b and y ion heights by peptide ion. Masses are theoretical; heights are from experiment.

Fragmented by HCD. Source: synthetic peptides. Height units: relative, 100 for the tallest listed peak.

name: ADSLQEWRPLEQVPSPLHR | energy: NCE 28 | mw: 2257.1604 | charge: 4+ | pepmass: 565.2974
m/z (Th), int, Annotation
175.1190, 4, y1
187.0713, 16, b2
261.6610, 9, y4++
274.1034, 7, b3
353.7034, 39, y6++
387.1874, 3, b4
403.2376, 2, y7++
515.2460, 2, b5
522.3147, 22, y4
609.3467, 9, y5
624.6674, 3, y15+++
636.8566, 2, y11++
644.2886, 2, b6
663.3279, 6, b11++
706.3995, 100, y6
714.9072, 2, y12++
727.3572, 7, b12++
805.4679, 3, y7
807.9468, 8, y13++
872.4681, 9, y14++
936.4974, 6, y15++
986.4690, 4, b8
1325.6484, 2, b11
$$$$

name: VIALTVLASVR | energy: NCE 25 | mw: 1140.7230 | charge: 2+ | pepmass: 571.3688
m/z (Th), int, Annotation
175.1190, 3, y1
213.1598, 61, b2
274.1874, 3, y2
284.1969, 53, b3
361.2194, 13, y3
373.2320, 2, y7++
397.2809, 12, b4
429.7740, 2, y8++
432.2565, 25, y4
465.2926, 1, y9++
498.3286, 10, b5
521.8346, 3, y10++
545.3406, 39, y5
597.3970, 7, b6
644.4090, 32, y6
710.4811, 2, b7
745.4567, 70, y7
781.5182, 1, b8
858.5407, 28, y8
929.5778, 100, y9
1042.6619, 2, y10
$$$$

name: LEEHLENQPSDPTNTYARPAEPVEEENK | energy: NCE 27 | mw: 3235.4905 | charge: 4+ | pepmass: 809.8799
m/z (Th), int, Annotation
147.1128, 1, y1
243.1339, 5, b2
261.1557, 8, y2
390.1983, 2, y3
422.7060, 4, y7++
433.2061, 8, b7++
497.2354, 22, b8++
509.2354, 6, b4
519.2409, 4, y4
545.7618, 3, b9++
589.2778, 3, b10++
622.3195, 9, b5
646.7913, 6, b11++
648.2835, 4, y5
648.9814, 38, y17+++
649.3228, 45, y11++
684.8413, 6, y12++
687.3237, 5, y18+++
695.3177, 1, b12++
748.6854, 42, y20+++
751.3621, 17, b6
766.3730, 12, y13++
816.8969, 13, y14++
844.4047, 7, y7
865.4050, 20, b7
873.9183, 22, y15++
924.4421, 11, y16++
972.9685, 100, y17++
993.4636, 58, b8
1030.4819, 23, y18++
1073.9980, 14, y19++
1122.5244, 42, y20++
1141.5371, 2, y10
1177.5483, 2, b10
1292.5753, 12, b11
$$$$

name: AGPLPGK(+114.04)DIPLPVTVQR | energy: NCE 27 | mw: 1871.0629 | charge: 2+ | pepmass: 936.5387
m/z (Th), int, Annotation
175.1190, 5, y1
226.1186, 13, b3
303.1775, 3, y2
339.2027, 4, b4
436.2554, 3, b5
503.2936, 4, y4
690.4039, 2, y11++
699.4148, 17, y6
735.4148, 6, b7
767.4410, 100, y13++
850.4418, 4, b8
872.5094, 17, y15++
901.0201, 5, y16++
909.5516, 46, y8
963.5258, 16, b9
1022.6357, 10, y9
1137.6626, 12, y10
1173.6626, 8, b11
1379.8005, 3, y11
1436.8220, 5, y12
1533.8748, 31, y13
$$$$

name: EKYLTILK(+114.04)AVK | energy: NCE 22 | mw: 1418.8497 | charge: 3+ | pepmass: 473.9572
m/z (Th), int, Annotation
147.1128, 27, y1
246.1812, 21, y2
258.1448, 3, b2
280.1818, 6, y4++
317.2183, 29, y3
318.1736, 4, b5++
336.7238, 48, y5++
374.7156, 5, b6++
393.2658, 20, y6++
421.2082, 2, b3
431.2577, 6, b7++
443.7896, 6, y7++
500.3317, 2, y8++
534.2922, 8, b4
552.3266, 7, b8++
559.3562, 100, y4
581.8633, 8, y9++
587.8452, 9, b9++
635.3399, 26, b5
637.3793, 8, b10++
645.9108, 1, y10++
672.4403, 93, y5
748.4240, 29, b6
785.5244, 15, y6
861.5081, 4, b7
886.5720, 3, y7
$$$$

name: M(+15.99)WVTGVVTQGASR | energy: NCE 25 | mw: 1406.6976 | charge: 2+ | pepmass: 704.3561
m/z (Th), int, Annotation
175.1190, 2, y1
262.1510, 4, y2
333.1881, 2, y3
334.1220, 58, b2
390.2096, 10, y4
433.1904, 71, b3
518.2681, 7, y5
534.2381, 14, b4
537.7988, 1, y11++
591.2595, 5, b5
619.3158, 24, y6
690.3279, 12, b6
718.3842, 37, y7
789.3964, 6, b7
817.4526, 10, y8
874.4741, 43, y9
890.4440, 1, b8
975.5218, 100, y10
1018.5026, 1, b9
1074.5902, 42, y11
1146.5612, 1, b11
1260.6696, 2, y12
$$$$

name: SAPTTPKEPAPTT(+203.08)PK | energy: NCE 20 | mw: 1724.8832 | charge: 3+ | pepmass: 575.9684
m/z (Th), int, Annotation
159.0764, 33, b2
373.7002, 53, y5++
455.2375, 13, b9++
457.7451, 13, y7++
490.7560, 33, b10++
634.8403, 20, y10++
683.3723, 33, b7
685.3641, 13, y11++
735.8879, 13, y12++
746.3931, 53, y5
784.4143, 100, y13++
812.4149, 7, b8
980.5048, 13, b10
$$$$

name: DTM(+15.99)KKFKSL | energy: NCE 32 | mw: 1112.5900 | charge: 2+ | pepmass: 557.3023
m/z (Th), int, Annotation
132.1019, 28, y1
217.0819, 26, b2
219.1339, 100, y2
347.2289, 20, y3
364.1173, 11, b3
448.2390, 84, b7++
449.2650, 40, y7++
491.7549, 57, b8++
494.2973, 24, y4
499.7888, 68, y8++
620.3073, 11, b5
622.3923, 46, y5
750.4872, 52, y6
767.3756, 26, b6
895.4706, 13, b7
897.5226, 14, y7
$$$$

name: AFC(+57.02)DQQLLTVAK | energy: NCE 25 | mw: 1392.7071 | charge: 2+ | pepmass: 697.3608
m/z (Th), int, Annotation
147.1128, 13, y1
218.1499, 40, y2
219.1128, 28, b2
317.2183, 20, y3
379.1435, 25, b3
418.2660, 52, y4
450.7793, 1, y8++
494.1704, 8, b4
531.3501, 26, y5
588.3081, 100, y10++
622.2290, 5, b5
644.4341, 23, y6
661.8423, 19, y11++
750.2875, 6, b6
772.4927, 21, y7
863.3716, 7, b7
900.5513, 17, y8
976.4557, 6, b8
1015.5782, 41, y9
1077.5034, 2, b9
1175.6089, 42, y10
$$$$

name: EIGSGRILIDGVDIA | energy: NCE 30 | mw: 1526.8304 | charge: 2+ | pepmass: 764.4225
m/z (Th), int, Annotation
203.1390, 29, y2
243.1339, 22, b2
300.1554, 7, b3
318.1660, 6, y3
589.2828, 8, y6
600.3100, 7, b6
663.3566, 13, b13++
702.3668, 9, y7
713.3940, 10, b7
826.4781, 36, b8
939.5622, 95, b9
1054.5891, 22, b10
1111.6106, 20, b11
1141.6576, 4, y11
1210.6790, 26, b12
1228.6896, 4, y12
1285.7111, 23, y13
1325.7059, 100, b13
$$$$

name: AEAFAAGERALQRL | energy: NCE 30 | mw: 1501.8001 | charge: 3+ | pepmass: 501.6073
m/z (Th), int, Annotation
132.1019, 12, y1
201.0870, 29, b2
272.1241, 9, b3
378.7456, 2, y6++
471.7776, 7, y8++
507.2962, 17, y9++
542.8147, 34, y10++
616.3489, 40, y11++
651.8675, 100, y12++
716.3888, 9, y13++
$$$$

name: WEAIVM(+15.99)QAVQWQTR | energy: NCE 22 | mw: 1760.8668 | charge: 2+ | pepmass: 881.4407
m/z (Th), int, Annotation
175.1190, 20, y1
276.1666, 30, y2
316.1292, 40, b2
387.1663, 80, b3
404.2252, 60, y3
500.2504, 50, b4
590.3045, 90, y4
599.3188, 30, b5
631.8192, 10, y10++
688.3612, 10, y11++
718.3631, 100, y5
723.8798, 60, y12++
746.3542, 20, b6
817.4315, 60, y6
874.4128, 20, b7
888.4686, 50, y7
945.4499, 30, b8
1016.5272, 50, y8
1044.5183, 40, b9
1163.5626, 80, y9
1172.5769, 30, b10
1262.6310, 90, y10
1358.6561, 20, b11
1375.7151, 20, y11
1446.7522, 20, y12
$$$$